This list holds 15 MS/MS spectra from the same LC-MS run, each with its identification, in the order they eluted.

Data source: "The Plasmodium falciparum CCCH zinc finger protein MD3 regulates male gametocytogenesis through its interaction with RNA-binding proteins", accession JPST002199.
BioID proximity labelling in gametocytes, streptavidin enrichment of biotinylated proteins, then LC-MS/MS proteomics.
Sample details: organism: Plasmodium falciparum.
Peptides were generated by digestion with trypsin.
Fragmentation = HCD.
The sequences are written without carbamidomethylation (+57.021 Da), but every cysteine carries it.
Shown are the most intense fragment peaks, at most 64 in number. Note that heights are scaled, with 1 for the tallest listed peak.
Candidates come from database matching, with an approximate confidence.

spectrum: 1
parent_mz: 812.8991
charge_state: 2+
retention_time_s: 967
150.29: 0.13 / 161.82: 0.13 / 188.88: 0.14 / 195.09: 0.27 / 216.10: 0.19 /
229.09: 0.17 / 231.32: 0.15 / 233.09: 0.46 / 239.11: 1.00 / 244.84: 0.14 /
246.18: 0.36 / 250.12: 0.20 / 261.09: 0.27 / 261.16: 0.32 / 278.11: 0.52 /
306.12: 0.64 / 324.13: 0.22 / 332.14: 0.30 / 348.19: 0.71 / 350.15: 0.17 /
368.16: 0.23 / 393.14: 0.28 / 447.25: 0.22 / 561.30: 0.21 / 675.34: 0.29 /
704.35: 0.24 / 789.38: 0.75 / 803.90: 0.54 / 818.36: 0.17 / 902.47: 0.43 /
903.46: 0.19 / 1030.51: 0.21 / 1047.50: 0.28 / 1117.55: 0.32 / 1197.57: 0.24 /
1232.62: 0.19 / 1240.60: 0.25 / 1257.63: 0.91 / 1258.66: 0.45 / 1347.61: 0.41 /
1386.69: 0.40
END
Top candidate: HTEPLTNQNTNEVK
Match confidence: probable, 90%
Fragment annotation: b(2) at 239.11; y(2) at 246.18; b(3)-H2O at 350.15; b(3) at 368.16; y(6) at 704.35; p-H2O(2+) at 803.90; y(9) at 1047.50; y(11)-NH3 at 1240.60; y(11) at 1257.63; y(12) at 1386.69
Probable co-eluting peptide: YNDDSQINNNVSNK/2 at m/z 812.86, with y(2) at 261.16; b(2) at 278.11; y(3) at 348.19; y(4) at 447.25; y(5) at 561.30; y(6) at 675.34; y(7) at 789.38; y(10) at 1117.55; y(12) at 1347.61

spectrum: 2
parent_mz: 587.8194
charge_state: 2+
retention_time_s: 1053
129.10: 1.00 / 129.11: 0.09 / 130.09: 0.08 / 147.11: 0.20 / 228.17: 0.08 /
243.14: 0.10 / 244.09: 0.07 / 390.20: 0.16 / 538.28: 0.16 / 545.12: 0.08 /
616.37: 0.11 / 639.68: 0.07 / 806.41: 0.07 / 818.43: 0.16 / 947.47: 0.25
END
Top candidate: KVEDSVIEQK
Match confidence: probable, 90%
Fragment annotation: y(1)-H2O at 129.10; y(1)-NH3 at 130.09; y(1) at 147.11; b(2) at 228.17; y(5) at 616.37; y(7) at 818.43; y(8) at 947.47

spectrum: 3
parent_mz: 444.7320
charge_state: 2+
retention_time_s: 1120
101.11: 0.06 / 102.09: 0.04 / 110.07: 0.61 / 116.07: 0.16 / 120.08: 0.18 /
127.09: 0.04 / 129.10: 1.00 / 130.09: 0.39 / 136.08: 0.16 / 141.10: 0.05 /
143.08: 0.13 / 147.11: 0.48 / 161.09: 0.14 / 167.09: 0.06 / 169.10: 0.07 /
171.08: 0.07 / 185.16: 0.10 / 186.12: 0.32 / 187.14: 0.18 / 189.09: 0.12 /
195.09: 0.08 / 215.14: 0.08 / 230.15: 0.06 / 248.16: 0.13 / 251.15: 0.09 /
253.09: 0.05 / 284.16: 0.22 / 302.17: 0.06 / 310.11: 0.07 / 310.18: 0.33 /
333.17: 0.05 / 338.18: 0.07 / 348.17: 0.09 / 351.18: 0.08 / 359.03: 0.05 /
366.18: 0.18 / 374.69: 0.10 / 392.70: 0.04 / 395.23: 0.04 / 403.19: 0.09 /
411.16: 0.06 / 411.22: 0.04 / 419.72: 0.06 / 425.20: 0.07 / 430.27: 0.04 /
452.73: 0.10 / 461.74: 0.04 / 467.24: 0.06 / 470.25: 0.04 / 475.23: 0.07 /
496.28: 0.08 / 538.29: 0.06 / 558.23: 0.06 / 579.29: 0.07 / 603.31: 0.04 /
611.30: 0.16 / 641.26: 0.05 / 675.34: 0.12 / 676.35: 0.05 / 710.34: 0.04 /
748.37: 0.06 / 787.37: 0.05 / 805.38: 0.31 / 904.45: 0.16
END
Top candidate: NVHLDYK
Match confidence: secure, 98%
Fragment annotation: K immonium at 101.11; H immonium at 110.07; y(1)-H2O at 129.10; y(1)-NH3 at 130.09; Y immonium at 136.08; y(1) at 147.11; a(2) at 186.12; y(2) at 310.18; b(3)-H2O at 333.17; y(5)(2+) at 338.18; b(3) at 351.18; int(HLD) at 366.18; y(3) at 425.20; y(4) at 538.29; b(5) at 579.29; y(5) at 675.34

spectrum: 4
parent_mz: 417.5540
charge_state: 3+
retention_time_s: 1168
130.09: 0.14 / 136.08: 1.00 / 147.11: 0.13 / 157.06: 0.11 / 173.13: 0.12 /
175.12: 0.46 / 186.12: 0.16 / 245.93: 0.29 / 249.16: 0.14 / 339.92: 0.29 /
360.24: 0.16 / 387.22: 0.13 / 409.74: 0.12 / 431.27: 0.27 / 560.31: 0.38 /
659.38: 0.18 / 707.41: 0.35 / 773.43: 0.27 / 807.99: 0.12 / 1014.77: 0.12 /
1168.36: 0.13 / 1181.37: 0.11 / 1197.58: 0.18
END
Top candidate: NSLYNVEAGKR
Match confidence: secure, 99%
Fragment annotation: Y immonium at 136.08; y(1) at 175.12; int(GK) at 186.12; y(3) at 360.24; y(7)(2+) at 387.22; y(4) at 431.27; y(5) at 560.31; y(6) at 659.38; y(7) at 773.43

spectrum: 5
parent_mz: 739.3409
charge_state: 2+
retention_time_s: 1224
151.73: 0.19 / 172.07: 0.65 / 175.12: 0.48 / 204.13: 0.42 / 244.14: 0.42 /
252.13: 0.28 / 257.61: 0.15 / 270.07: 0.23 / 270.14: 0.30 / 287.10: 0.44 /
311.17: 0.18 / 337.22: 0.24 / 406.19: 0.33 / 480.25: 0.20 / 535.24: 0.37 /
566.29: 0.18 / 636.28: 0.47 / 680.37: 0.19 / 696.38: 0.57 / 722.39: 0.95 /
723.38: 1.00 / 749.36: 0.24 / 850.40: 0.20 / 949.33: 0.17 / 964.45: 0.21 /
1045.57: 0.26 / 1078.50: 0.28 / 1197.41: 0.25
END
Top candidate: NGDLNNTLTESDGK
Match confidence: secure, 99%
Fragment annotation: b(2) at 172.07; y(2) at 204.13; b(3)-NH3 at 270.07; b(3) at 287.10; y(4) at 406.19; y(5) at 535.24; y(6) at 636.28; y(7) at 749.36; y(9) at 964.45; y(10) at 1078.50

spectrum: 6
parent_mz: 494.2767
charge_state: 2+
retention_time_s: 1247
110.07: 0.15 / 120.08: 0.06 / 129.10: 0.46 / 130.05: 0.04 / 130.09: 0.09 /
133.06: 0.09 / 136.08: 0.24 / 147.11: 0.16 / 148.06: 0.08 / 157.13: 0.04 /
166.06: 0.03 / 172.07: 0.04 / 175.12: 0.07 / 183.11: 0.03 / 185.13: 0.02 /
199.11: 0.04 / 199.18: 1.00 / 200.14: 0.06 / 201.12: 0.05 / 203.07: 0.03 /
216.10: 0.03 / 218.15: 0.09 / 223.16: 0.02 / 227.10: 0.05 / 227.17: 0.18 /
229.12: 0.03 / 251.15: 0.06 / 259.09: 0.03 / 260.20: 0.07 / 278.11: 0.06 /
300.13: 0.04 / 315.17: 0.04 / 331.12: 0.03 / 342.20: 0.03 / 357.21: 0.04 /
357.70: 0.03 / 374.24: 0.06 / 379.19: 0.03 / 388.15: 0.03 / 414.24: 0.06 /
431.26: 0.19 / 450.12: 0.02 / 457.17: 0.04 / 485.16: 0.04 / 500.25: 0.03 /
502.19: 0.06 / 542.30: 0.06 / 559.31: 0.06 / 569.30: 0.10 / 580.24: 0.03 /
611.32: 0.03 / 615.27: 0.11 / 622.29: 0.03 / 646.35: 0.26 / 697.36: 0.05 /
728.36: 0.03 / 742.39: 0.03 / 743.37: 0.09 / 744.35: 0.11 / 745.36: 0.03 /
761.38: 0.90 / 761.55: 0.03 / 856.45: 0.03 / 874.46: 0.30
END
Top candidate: LLDSQGNLK
Match confidence: secure, 99%
Fragment annotation: y(1)-H2O at 129.10; y(1)-NH3 at 130.09; y(1) at 147.11; int(GN) at 172.07; a(2) at 199.18; int(LD-CO) at 201.12; int(DS) at 203.07; int(SQ) at 216.10; b(2) at 227.17; int(LD) at 229.12; y(2) at 260.20; int(QGN) at 300.13; y(6)-NH3(2+) at 315.17; int(DSQ) at 331.12; b(3) at 342.20; y(3)-NH3 at 357.21; y(3) at 374.24; int(DSQG) at 388.15; y(4)-NH3 at 414.24; y(4) at 431.26; y(5)-NH3 at 542.30; y(6) at 646.35; b(7) at 728.36; y(7)-H2O at 743.37; y(7)-NH3 at 744.35; y(7) at 761.38; y(8)-H2O at 856.45; y(8) at 874.46

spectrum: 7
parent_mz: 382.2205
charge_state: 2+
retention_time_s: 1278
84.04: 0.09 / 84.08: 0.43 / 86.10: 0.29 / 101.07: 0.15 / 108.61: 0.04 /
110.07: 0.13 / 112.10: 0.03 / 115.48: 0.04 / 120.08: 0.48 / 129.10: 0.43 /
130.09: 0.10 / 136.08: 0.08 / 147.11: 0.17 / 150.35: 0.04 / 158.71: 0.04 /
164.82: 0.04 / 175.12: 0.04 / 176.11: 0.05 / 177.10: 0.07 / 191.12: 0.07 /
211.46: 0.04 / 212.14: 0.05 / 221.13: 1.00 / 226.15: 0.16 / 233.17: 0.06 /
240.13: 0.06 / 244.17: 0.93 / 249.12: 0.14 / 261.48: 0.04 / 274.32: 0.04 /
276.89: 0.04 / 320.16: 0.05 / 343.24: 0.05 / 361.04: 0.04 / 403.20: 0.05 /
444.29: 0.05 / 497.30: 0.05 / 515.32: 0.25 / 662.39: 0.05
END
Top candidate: TFATVPK
Match confidence: secure, 99%
Fragment annotation: K-NH3 immonium at 84.08; F immonium at 120.08; y(1)-H2O at 129.10; y(1)-NH3 at 130.09; y(1) at 147.11; a(2) at 221.13; y(2)-H2O at 226.15; y(2) at 244.17; b(2) at 249.12; b(3) at 320.16; y(3) at 343.24; b(4)-H2O at 403.20; y(4) at 444.29; y(5)-H2O at 497.30; y(5) at 515.32; y(6) at 662.39

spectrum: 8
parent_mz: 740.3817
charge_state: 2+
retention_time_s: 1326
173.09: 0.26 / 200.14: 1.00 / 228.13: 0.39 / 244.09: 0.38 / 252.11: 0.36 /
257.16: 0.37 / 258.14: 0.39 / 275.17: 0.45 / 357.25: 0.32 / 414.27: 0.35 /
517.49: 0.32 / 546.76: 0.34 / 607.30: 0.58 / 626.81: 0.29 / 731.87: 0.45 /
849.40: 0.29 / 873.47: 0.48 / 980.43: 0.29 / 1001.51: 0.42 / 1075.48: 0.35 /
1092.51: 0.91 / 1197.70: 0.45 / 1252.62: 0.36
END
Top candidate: NINHQLENELQK
Match confidence: probable, 90%
Fragment annotation: a(2) at 200.14; b(2) at 228.13; int(EN) at 244.09; int(NH) at 252.11; y(2)-H2O at 257.16; y(2)-NH3 at 258.14; y(2) at 275.17; b(9)(2+) at 546.76; b(5) at 607.30; y(10)(2+) at 626.81; p-NH3(2+) at 731.87; y(7) at 873.47; y(8) at 1001.51; b(9)-NH3 at 1075.48; b(9) at 1092.51; y(10) at 1252.62

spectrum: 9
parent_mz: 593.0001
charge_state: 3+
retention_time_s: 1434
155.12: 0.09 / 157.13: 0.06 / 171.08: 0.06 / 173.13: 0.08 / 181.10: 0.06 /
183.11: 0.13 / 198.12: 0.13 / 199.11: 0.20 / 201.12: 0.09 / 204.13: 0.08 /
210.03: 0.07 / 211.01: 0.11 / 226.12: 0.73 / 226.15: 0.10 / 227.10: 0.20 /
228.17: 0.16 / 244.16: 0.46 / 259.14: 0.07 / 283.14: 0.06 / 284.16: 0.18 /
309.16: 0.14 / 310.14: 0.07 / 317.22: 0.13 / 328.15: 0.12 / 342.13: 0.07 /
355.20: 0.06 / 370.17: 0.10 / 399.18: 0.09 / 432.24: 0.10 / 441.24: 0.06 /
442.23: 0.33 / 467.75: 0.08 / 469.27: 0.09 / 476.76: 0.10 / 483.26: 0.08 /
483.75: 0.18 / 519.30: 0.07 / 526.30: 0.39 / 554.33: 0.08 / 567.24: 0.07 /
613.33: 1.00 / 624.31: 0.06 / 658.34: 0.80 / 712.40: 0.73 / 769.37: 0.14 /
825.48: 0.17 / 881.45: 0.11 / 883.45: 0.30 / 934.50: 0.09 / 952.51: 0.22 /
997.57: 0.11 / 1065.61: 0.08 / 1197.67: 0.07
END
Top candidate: VKTPQPETAIVSGPQPK
Match confidence: secure, 99%
Fragment annotation: int(TP-H2O) at 181.10; int(PQ-CO) at 198.12; int(TP) at 199.11; int(PQ) at 226.12; y(2)-H2O at 226.15; int(PE) at 227.10; b(2) at 228.17; y(2) at 244.16; int(PET-H2O) at 310.14; int(PET) at 328.15; y(3)-NH3 at 355.20; b(8)-H2O(2+) at 432.24; b(8)(2+) at 441.24; b(9)-H2O(2+) at 467.75; y(4) at 469.27; b(9)(2+) at 476.76; y(5) at 526.30; b(5) at 554.33; y(6) at 613.33; y(7) at 712.40; y(8) at 825.48; b(9)-H2O at 934.50; b(9) at 952.51; y(10) at 997.57; b(10) at 1065.61

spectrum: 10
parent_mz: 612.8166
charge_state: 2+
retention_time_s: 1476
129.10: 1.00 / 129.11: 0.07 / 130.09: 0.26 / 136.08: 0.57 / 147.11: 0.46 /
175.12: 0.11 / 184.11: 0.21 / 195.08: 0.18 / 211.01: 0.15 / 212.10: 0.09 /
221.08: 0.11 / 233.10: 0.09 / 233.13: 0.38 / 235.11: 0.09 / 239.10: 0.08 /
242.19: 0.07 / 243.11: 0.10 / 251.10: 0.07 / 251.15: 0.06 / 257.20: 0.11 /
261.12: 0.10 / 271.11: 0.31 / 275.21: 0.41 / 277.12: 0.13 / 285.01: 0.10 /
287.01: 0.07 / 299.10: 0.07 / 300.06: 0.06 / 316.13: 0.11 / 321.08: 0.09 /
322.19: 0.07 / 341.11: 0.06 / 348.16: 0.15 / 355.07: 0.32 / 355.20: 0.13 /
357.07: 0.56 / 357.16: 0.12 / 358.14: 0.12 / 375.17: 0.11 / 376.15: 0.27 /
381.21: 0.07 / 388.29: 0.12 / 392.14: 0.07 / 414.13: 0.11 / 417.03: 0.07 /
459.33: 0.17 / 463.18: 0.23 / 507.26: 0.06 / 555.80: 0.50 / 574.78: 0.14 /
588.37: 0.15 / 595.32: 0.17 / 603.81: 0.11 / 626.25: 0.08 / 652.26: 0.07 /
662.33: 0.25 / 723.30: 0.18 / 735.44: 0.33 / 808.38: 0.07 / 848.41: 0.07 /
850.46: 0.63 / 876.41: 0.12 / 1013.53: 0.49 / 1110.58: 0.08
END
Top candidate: NPYDFEAIKK
Match confidence: secure, 99%
Fragment annotation: y(1)-H2O at 129.10; y(1)-NH3 at 130.09; Y immonium at 136.08; y(1) at 147.11; a(2) at 184.11; b(2)-NH3 at 195.08; b(2) at 212.10; int(PY-CO) at 233.13; int(IK) at 242.19; y(2)-H2O at 257.20; int(PY) at 261.12; y(2) at 275.21; int(FE) at 277.12; int(FEA) at 348.16; b(3)-H2O at 357.16; b(3)-NH3 at 358.14; b(3) at 375.17; int(PYD) at 376.15; y(3) at 388.29; int(DFE) at 392.14; y(4) at 459.33; int(DFEA) at 463.18; y(8)(2+) at 507.26; y(9)(2+) at 555.80; y(5) at 588.37; p-H2O(2+) at 603.81; int(PYDFE) at 652.26; y(6) at 735.44; y(7) at 850.46; y(8) at 1013.53; y(9) at 1110.58

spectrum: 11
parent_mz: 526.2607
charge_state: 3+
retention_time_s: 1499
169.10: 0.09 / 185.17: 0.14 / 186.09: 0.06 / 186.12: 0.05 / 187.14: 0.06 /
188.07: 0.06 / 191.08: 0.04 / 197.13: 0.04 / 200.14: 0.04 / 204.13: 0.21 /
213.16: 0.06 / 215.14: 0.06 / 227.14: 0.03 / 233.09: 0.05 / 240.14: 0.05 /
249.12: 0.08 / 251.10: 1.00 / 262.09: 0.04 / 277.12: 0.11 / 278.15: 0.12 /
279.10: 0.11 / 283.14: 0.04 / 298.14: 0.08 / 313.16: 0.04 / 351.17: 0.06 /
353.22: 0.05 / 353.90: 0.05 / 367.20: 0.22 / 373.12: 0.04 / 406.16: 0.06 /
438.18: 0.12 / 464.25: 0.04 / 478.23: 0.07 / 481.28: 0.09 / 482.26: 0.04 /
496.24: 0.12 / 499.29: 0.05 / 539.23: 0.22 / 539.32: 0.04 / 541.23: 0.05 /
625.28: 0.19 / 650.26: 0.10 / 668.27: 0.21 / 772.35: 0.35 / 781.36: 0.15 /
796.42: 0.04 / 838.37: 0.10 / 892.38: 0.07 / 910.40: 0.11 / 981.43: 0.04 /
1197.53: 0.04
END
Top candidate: EKLQPAEIETCMK
Match confidence: secure, 99%
Fragment annotation: b(2)-H2O at 240.14; y(2) at 278.15; int(PAE) at 298.14; b(3)-H2O at 353.22; y(3) at 438.18; b(4)-H2O at 481.28; b(4)-NH3 at 482.26; b(4) at 499.29; y(4) at 539.23; y(5)-H2O at 650.26; y(5) at 668.27; y(6) at 781.36; b(7) at 796.42; y(7)-H2O at 892.38; y(7) at 910.40; y(8) at 981.43

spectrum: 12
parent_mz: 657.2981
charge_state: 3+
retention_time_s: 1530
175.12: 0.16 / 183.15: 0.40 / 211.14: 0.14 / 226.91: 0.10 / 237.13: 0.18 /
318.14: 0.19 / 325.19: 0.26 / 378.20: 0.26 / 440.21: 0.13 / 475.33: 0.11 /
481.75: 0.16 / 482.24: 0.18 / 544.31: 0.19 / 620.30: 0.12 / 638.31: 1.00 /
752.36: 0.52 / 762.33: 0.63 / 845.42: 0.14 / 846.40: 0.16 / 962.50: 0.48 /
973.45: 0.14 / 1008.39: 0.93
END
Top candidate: KDTSTNDMDPLNPYGSSK
Match confidence: probable, 90%
Fragment annotation: int(PL-CO) at 183.15; int(PL) at 211.14; int(PLN) at 325.19; y(4) at 378.20; int(DPLN) at 440.21; y(9)(2+) at 481.75; y(6)-H2O at 620.30; y(6) at 638.31; y(7) at 752.36; b(7) at 762.33; y(9) at 962.50; b(9) at 1008.39

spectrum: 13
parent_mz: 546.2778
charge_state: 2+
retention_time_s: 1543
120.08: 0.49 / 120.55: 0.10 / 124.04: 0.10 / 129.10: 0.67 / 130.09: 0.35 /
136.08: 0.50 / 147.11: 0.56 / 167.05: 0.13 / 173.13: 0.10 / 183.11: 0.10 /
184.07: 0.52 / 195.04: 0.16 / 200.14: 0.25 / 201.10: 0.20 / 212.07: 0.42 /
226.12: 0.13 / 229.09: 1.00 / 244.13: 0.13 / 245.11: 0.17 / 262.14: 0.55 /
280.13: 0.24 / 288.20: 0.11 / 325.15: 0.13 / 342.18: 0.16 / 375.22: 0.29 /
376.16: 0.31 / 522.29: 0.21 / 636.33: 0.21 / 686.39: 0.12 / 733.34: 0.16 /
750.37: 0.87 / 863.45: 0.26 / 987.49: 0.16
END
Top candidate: NNINNFIDK
Match confidence: secure, 99%
Fragment annotation: F immonium at 120.08; y(1)-H2O at 129.10; y(1)-NH3 at 130.09; y(1) at 147.11; a(2) at 201.10; b(2)-NH3 at 212.07; b(2) at 229.09; y(2)-H2O at 244.13; y(2)-NH3 at 245.11; y(2) at 262.14; b(3)-NH3 at 325.15; b(3) at 342.18; y(3) at 375.22; int(NNF) at 376.16; y(4) at 522.29; y(5) at 636.33; y(6)-NH3 at 733.34; y(6) at 750.37; y(7) at 863.45

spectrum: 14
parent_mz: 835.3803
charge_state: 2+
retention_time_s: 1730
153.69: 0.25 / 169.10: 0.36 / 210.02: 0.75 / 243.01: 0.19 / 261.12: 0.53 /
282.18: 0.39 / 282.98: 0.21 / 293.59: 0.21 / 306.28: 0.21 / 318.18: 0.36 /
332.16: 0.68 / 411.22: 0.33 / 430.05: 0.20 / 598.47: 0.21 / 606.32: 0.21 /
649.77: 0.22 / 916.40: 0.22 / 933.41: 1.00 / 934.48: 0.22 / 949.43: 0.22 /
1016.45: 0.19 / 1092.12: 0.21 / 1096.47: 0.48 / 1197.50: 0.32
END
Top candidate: YPAIEYPGSEMNNGK
Match confidence: probable, 90%
Fragment annotation: int(PA) at 169.10; b(2) at 261.12; int(PAI) at 282.18; y(3) at 318.18; b(3) at 332.16; int(PAIE) at 411.22; y(9) at 933.41; y(10) at 1096.47

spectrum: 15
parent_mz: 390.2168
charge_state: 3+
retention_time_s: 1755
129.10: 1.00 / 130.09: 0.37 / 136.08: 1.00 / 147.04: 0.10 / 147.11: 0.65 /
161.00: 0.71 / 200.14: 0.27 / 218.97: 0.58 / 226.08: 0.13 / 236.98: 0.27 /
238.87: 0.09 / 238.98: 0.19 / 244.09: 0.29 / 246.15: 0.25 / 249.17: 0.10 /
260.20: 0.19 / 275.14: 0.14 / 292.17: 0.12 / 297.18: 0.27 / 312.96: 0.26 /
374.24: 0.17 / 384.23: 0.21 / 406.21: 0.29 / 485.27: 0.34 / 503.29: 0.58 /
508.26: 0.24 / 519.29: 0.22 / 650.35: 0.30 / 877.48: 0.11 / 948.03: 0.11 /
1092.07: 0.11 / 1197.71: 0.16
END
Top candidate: YKNLFENLK
Match confidence: secure, 99%
Fragment annotation: y(1)-H2O at 129.10; y(1)-NH3 at 130.09; Y immonium at 136.08; y(1) at 147.11; int(EN) at 244.09; y(2) at 260.20; b(2)-NH3 at 275.14; b(2) at 292.17; y(3) at 374.24; b(3) at 406.21; y(4)-H2O at 485.27; y(4) at 503.29; b(4) at 519.29; y(5) at 650.35; y(7) at 877.48